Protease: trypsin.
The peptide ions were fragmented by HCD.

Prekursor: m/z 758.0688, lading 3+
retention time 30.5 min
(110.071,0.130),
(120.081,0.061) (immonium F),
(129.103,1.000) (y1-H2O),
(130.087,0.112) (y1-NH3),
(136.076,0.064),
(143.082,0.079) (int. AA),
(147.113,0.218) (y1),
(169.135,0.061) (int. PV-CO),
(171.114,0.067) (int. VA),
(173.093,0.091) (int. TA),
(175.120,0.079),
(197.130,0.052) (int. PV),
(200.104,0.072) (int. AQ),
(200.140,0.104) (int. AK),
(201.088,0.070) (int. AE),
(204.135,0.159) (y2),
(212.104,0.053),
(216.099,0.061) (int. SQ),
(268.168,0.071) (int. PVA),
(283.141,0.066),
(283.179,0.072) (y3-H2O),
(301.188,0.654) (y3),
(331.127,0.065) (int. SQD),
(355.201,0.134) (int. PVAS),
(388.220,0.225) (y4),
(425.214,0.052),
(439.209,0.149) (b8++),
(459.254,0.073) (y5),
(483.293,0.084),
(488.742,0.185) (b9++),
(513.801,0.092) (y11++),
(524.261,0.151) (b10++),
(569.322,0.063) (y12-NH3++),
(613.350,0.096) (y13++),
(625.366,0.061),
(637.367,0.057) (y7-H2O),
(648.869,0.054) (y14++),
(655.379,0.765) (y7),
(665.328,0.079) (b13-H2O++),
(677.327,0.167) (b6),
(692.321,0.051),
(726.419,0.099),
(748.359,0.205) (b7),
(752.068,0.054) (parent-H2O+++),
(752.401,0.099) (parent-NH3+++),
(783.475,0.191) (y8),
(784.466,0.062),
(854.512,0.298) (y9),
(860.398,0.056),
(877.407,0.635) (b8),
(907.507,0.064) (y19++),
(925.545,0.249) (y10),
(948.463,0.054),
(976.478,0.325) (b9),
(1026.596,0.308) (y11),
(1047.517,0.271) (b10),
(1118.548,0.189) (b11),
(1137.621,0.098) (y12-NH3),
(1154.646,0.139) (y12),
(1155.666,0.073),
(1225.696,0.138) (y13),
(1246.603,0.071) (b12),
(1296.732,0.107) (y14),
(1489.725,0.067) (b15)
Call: KSQDFAAEVAAQTAAKPVASPGK 0.99
Modified residues: none | Elemental formula: C99H162N28O33 | Share of listed intensity explained: 90% | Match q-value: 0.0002 | Precursor neutral mass: 2271.185 Da